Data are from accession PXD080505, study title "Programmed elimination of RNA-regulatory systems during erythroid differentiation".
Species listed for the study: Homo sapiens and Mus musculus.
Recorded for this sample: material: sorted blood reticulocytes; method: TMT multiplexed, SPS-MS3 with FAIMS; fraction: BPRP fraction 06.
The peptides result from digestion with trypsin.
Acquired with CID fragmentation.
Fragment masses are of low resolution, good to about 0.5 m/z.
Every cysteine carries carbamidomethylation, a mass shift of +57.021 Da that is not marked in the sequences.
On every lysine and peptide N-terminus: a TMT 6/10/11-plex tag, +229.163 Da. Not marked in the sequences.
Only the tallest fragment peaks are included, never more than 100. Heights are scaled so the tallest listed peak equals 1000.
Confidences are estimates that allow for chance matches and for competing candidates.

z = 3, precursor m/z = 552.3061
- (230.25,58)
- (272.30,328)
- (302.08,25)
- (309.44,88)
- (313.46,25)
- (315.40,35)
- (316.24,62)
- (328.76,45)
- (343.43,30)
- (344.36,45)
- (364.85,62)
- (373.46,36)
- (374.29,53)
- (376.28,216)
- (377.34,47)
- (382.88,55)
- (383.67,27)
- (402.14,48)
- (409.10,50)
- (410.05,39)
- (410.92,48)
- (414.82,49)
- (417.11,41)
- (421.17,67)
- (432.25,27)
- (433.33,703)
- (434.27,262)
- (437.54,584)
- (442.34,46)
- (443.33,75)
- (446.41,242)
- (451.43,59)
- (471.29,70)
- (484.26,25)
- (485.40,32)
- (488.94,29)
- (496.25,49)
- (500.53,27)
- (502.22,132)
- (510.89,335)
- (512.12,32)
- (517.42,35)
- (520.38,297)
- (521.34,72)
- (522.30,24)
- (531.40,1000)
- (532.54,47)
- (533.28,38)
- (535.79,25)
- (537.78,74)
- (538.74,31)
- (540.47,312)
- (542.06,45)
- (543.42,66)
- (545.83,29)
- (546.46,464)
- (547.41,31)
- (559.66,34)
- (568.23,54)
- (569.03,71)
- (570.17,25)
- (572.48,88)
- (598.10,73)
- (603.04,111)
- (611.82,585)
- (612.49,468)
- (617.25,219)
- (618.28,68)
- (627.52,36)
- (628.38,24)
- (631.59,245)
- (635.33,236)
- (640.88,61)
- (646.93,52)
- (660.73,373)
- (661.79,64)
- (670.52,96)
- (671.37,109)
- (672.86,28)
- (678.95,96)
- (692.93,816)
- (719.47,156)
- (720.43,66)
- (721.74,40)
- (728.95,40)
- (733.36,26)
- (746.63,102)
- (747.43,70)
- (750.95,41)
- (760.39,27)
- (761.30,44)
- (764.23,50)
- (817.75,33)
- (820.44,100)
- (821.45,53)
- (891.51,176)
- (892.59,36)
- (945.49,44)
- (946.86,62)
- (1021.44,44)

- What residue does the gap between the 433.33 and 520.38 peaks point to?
  The separation is 87.05, consistent with serine (S) at residue mass 87.03.

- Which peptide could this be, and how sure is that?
  QLTFTAEDSGK
Confidence: 0.99
Also possible: none in contention

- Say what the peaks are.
  376.28	y1
377.34	y1+i
433.33	y2
434.27	y2+i
437.54	b6-H2O²⁺
443.33	a2
446.41	b6²⁺
471.29	b2
510.89	b7²⁺
520.38	y3
521.34	y3+i
546.46	precursor-H2O³⁺
572.48	b3
603.04	b9-H2O²⁺
611.82	b9²⁺
617.25	y4-H2O
631.59	b10-H2O²⁺
635.33	y4
719.47	b4
720.43	b4+i
820.44	b5
821.45	b5+i
891.51	b6
892.59	b6+i

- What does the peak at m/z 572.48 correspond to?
  The signal at m/z 572.48 is annotated b3: the first 3 residues (QLT), charge 1+.

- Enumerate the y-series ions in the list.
  y1, y2, y3 and y4.

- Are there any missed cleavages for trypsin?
  Missed sites: 0.

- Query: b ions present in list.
  b2, b3, b4, b5, b6, b7 and b9.